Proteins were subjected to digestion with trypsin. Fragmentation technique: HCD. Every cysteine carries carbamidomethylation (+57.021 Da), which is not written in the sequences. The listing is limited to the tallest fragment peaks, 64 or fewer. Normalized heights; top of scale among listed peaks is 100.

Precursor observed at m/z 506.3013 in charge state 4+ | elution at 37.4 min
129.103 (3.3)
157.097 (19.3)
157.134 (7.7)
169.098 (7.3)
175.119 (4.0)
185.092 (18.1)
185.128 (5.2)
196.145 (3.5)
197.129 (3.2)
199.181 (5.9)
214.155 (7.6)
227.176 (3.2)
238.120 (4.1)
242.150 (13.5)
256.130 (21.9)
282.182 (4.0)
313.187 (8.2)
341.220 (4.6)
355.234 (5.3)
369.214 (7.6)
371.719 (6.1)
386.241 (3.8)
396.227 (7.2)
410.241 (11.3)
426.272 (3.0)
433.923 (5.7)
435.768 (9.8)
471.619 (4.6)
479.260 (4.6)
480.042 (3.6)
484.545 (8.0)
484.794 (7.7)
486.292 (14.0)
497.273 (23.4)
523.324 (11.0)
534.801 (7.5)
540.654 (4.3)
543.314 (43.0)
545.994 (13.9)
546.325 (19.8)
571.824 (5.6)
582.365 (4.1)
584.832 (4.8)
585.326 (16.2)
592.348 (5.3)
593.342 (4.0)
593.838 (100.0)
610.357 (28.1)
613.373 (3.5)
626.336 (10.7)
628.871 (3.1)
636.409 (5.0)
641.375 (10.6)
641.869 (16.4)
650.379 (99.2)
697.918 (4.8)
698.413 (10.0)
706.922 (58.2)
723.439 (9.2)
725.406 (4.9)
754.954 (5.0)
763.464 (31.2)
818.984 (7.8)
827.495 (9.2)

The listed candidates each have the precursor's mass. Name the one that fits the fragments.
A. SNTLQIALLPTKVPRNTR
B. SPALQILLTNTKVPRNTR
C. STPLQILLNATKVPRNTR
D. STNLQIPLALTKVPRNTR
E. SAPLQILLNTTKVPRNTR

Candidate B: SPALQILLTNTKVPRNTR. Matched b and y ions stand at 4 for A, 20 for B, 4 for C, 4 for D and 17 for E.

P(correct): 0.99
Labelled peaks: a2 = 157.10 | AL-CO internal = 157.13 | PA internal = 169.10 | y1 = 175.12 | b2 = 185.09 | AL internal = 185.13 | VP internal = 197.13 | IL-CO internal = 199.18 | LQ-CO internal = 214.16 | IL internal = 227.18 | b3-H2O = 238.12 | LQ internal = 242.15 | b3 = 256.13 | PAL internal = 282.18 | ALQ internal = 313.19 | a4 = 341.22 | LQI internal = 355.23 | b4 = 369.21 | y6++ = 371.72 | y10+++ = 396.23 | PALQ internal = 410.24 | ALQI internal = 426.27 | y11+++ = 433.92 | y7++ = 435.77 | y12+++ = 471.62 | b5-H2O = 479.26 | y17++++ = 484.55 | y17++++ isotope = 484.79 | y8++ = 486.29 | b5 = 497.27 | PALQI internal = 523.32 | y9-NH3++ = 534.80 | y9++ = 543.31 | a6 = 582.37 | y10-H2O++ = 584.83 | y10-NH3++ = 585.33 | b6-H2O = 592.35 | y10++ = 593.84 | b6 = 610.36 | y16+++ = 613.37 | y5-NH3 = 626.34 | PALQIL internal = 636.41 | y11-H2O++ = 641.38 | y11-NH3++ = 641.87 | y11++ = 650.38 | y12-H2O++ = 697.92 | y12-NH3++ = 698.41 | y12++ = 706.92 | b7 = 723.44 | y6-NH3 = 725.41 | y13-NH3++ = 754.95 | y13++ = 763.46 | y14-NH3++ = 818.98 | y14++ = 827.50